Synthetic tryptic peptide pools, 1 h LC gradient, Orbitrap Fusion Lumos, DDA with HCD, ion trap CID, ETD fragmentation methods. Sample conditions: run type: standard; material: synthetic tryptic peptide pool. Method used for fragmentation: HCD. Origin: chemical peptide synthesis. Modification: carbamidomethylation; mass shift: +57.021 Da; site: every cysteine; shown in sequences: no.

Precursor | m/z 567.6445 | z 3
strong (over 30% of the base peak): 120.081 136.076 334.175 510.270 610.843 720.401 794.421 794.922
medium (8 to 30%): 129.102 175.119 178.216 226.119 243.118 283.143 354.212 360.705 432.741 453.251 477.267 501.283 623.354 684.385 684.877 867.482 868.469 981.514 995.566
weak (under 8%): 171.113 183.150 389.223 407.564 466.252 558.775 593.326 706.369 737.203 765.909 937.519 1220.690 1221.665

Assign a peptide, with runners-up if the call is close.
1) LGYFPQKFPLTSFR 99%

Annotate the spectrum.
y1 175.119
y4 510.270
y5 623.354
y6 720.401
y6(2+) 360.705
y7 867.482
y8 995.566
y10 1220.690
y10(2+) 610.843
y11(2+) 684.385
y12(2+) 765.909
y13(2+) 794.421
b2 171.113
b3 334.175
b6 706.369
b8 981.514
internal PQ 226.119
internal PQK 354.212
internal FPQK 501.283
Imm-F 120.081
Imm-Y 136.076
y13(2+) M+1 794.922

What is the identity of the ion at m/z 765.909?
It is y12(2+) at m/z 765.909: the last 12 residues (YFPQKFPLTSFR), charge 2+.

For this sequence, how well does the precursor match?
The expected m/z is 567.6435, making the error +1.8 ppm.

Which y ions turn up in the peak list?
y1, y4, y5, y6, y7, y8, y10, y11, y12 and y13.